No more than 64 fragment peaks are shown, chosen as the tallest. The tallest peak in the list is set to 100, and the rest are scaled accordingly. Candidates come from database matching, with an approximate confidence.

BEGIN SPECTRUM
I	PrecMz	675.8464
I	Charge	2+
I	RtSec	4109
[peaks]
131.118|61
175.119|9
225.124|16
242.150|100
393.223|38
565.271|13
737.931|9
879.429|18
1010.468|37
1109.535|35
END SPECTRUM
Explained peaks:
| m/z | ion |
|---|---|
| 175.119 | y1 |
| 393.223 | y3 |
| 565.271 | y5 |
| 879.429 | y8 |
| 1010.468 | y9 |
| 1109.535 | y10 |
| 242.150 | b2 |
| 225.124 | b2-NH3 |
Proposed sequence: LQVMSQVGDFAR, probability 99%
Molecular formula: C58H95N17O18S
Calculated mass: 1349.6762 Da
Precursor mass error: +1.5 ppm
Share of listed intensity explained: 79%
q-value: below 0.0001
Measured neutral mass: 1349.678 Da

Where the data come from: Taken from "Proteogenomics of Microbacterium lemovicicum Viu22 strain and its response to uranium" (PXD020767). The sample was taken from Microbacterium sp. LEw-1055. Conditions of this sample: strain: Viu22. Protease used: trypsin. Data were collected on Q Exactive HF.